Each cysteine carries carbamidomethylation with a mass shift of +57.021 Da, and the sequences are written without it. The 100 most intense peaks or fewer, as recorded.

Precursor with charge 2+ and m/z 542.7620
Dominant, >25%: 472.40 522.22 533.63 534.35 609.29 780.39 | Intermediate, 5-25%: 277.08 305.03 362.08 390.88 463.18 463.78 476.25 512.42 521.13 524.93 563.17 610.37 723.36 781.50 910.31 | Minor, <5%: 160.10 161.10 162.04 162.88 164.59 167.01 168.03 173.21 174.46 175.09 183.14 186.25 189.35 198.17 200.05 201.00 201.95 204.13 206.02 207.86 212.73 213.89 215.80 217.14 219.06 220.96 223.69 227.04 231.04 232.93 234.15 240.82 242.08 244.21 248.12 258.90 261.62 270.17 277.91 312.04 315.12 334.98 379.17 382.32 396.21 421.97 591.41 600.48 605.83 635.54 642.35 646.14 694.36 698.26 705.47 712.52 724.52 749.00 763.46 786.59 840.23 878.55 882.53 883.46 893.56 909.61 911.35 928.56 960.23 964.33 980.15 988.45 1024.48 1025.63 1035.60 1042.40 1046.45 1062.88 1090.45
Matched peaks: 175.09 y1, 277.08 a2, 305.03 b2, 312.04 y2, 362.08 b3, 390.88 y7^2, 463.18 y8-18^2, 472.40 y8^2, 476.25 b4, 522.22 y4, 533.63 p-18^2, 563.17 b5, 609.29 y5, 610.37 y5 13C, 705.47 y6-18, 723.36 y6, 724.52 y6 13C, 763.46 y7-17, 780.39 y7, 781.50 y7 13C, 910.31 b8, 911.35 b8 13C
Candidates:
1. [Delta:H(2)C(2)]-DYGNSPLHR 0.85
2. something else 0.15
PTMs: an acetaldehyde adduct on the N-terminus
Calculated monoisotopic mass: 1083.5098 Da
Error: -0.3 ppm
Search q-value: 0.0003
Protein's organism: Homo sapiens

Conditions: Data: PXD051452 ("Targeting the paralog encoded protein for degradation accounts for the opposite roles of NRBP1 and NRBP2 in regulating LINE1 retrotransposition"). The analysed material came from Homo sapiens. Conditions of this sample: strain: MCF-7; material: cells; extract: immunoprecipitate, in-gel trypsin digest. The enzyme used for digestion was trypsin. MS2 resolution: low (0.5 m/z tolerance).